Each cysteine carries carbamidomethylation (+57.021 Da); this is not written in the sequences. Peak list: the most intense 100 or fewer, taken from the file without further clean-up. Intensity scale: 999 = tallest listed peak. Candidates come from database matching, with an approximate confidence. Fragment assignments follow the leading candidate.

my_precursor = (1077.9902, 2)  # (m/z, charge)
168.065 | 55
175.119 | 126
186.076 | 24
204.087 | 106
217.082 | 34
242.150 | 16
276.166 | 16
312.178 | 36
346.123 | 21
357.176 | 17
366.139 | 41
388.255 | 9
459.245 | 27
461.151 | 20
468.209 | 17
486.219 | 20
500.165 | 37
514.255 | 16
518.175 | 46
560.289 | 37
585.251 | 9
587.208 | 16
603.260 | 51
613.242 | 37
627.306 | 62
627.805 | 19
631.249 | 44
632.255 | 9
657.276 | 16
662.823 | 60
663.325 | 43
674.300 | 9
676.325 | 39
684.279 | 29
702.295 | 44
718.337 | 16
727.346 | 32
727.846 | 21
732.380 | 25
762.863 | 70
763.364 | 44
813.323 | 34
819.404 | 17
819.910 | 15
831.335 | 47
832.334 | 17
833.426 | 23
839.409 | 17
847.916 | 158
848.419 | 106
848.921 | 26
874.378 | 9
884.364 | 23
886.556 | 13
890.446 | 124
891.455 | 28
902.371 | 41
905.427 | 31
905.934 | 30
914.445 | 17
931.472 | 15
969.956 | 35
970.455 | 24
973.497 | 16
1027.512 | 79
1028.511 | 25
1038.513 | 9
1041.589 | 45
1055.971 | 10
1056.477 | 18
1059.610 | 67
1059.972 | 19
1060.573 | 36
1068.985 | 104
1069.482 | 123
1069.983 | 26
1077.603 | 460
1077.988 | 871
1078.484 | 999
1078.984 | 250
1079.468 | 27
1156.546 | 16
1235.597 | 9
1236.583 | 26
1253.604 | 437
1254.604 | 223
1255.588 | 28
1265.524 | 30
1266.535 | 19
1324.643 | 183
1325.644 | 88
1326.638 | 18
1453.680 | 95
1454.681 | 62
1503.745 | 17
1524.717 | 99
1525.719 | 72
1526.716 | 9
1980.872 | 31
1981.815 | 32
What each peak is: 175.12 (y1+ +R); 312.18 (y2+ +H); 459.25 (y3+ +F); 560.29 (y4+ +T); 732.38 (y6+ +TA); 833.43 (y7+ +T); 890.45 (y8+ +G); 1027.51 (y9+ +H); 1156.55 (y10+ +E); 1253.60 (y11+ +P); 627.31 (y11++); 1324.64 (y12+ +A); 662.82 (y12++); 1453.68 (y13+ +E); 727.35 (y13++); 1524.72 (y14+ +A); 762.86 (y14++); 819.40 (y15++ +L); 847.92 (y16++ +G); 905.43 (y17++ +D); 969.96 (y18++ +E); 217.08 (b2+ +SE); 346.12 (b3+ +E); 461.15 (b4+ +D); 518.18 (b5+ +G); 631.25 (b6+ +L); 702.30 (b7+ +A); 831.34 (b8+ +E); 902.37 (b9+ +A); 1265.52 (b12+ +PEH); 1980.87 (b19+); 1235.60 (y11-H2O+); 1236.58 (y11-NH3+); 718.34 (y13-H2O++); 839.41 (y16-NH3++); 500.17 (b5-H2O+); 613.24 (b6-H2O+); 684.28 (b7-H2O+); 813.32 (b8-H2O+); 884.36 (b9-H2O+); 603.26 (a6+); 674.30 (a7+); 874.38 (a9+); 1068.99 (prec-H2O++); 1077.99 (prec++); 242.15 (GLA internal); 357.18 (DGLA internal); 627.81 (y11++ 13C); 632.26 (b6+ 13C); 663.33 (y12++ 13C); 727.85 (y13++ 13C); 763.36 (y14++ 13C); 819.91 (y15++ 13C); 832.33 (b8+ 13C); 848.42 (y16++ 13C); 848.92 (y16++ 13C2); 891.46 (y8+ 13C); 905.93 (y17++ 13C); 970.46 (y18++ 13C); 1028.51 (y9+ 13C); 1069.48 (prec-H2O++ 13C); 1069.98 (prec-H2O++ 13C2); 1078.48 (prec++ 13C); 1078.98 (prec++ 13C2); 1254.60 (y11+ 13C); 1266.54 (b12+ 13C); 1325.64 (y12+ 13C); 1326.64 (y12+ 13C2); 1454.68 (y13+ 13C); 1525.72 (y14+ 13C); 1526.72 (y14+ 13C2)
Top hit: SEEDGLAEAPEHGTTATFHR
Reliability: very high, 99%
Competing matches: none
Theoretical neutral mass: 2153.9614 Da
Mass error: +2.1 ppm
Backbone bonds with an ion: 17 of 19
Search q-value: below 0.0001
Protein match: Proprotein convertase subtilisin/kexin type 9 (PCSK9, Q8NBP7)
Location: 47-66
Taxon: Homo sapiens

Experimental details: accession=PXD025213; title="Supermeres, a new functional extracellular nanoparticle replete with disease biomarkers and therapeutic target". The biological material was derived from Homo sapiens. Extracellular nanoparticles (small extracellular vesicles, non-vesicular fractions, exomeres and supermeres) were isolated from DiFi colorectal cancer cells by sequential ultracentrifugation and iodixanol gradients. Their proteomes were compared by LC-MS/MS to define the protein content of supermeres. The protein sample was treated with trypsin for digestion. These are HCD spectra acquired on Q Exactive Plus.